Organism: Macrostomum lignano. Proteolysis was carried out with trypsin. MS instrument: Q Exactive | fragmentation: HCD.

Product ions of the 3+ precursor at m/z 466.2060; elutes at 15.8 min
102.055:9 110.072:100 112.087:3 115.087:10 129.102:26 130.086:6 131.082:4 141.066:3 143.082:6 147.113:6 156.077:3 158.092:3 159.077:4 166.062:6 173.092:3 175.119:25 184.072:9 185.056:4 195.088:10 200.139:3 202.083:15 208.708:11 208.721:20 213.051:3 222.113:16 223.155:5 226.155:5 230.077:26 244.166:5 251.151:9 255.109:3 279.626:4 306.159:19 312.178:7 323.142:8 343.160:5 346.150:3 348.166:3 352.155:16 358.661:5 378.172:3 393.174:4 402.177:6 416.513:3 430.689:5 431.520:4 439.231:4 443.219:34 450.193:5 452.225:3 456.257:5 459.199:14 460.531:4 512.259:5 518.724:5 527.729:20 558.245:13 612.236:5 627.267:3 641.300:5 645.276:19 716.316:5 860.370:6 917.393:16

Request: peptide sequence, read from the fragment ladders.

The precursor, m/z 466.2060 with charge state 3+, has neutral mass 1395.596 Da.

The y ladder begins at 19.018 (water plus a proton) and is read from the C-terminus:
y1 175.119: +156.101 = R
y2 306.159: +131.040 = M
y3 443.219: +137.060 = H
y4 558.245: +115.026 = D
y5 645.276: +87.031 = S
y6 716.316: +71.040 = A
y8 860.370: +144.054 = a mass that would fit G + S
y9 917.393: +57.023 = G
From the last y ion to the intact peptide (MH+): 479.21 = a stretch that the mass alone does not identify

From the N-terminus, the b series, with one proton (1.007) as its origin:
b2 230.077: +229.070 = a mass that would fit D + N
b3 343.160: +113.083 = L/I

From b 343.160, y 917.393 and the neutral mass: 137.06 = H

Sequence with mass gaps: (229.070 Da)LHG(144.054 Da)ASDHMR. Mass does not tell L from I, so L stands for either.

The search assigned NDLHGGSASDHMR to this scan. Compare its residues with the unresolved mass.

229.070 Da is ND, whose residues add up to 229.070.
144.054 Da is GS, whose residues add up to 144.053.
Whole peptide: calculated 1395.595 Da, measured 1395.596.

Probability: 0.99
Peaks accounted for:
immonium H	110.072
y3	443.219
b2	230.077
y1	175.119
y10(2+)	527.729
y5	645.276
y2	306.159
y3(2+)	222.113
y9	917.393
y10(3+)	352.155
a2	202.083
y9(2+)	459.199
y4	558.245
internal HG	195.088
internal LH	251.151
y5(2+)	323.142
y7(2+)	402.177
y8	860.370
y6(2+)	358.661
internal LH-CO	223.155
y6	716.316
y9-H2O(2+)	450.193
y10-H2O(2+)	518.724
b3	343.160
y8(2+)	430.689
y7-H2O(2+)	393.174
precursor-NH3(3+)	460.531
internal SA-CO	131.082
y4(2+)	279.626
internal SA	159.077
y1-NH3	158.092
immonium R-NH3	112.087
internal SA-H2O	141.066
y5-H2O	627.267
b2-NH3	213.051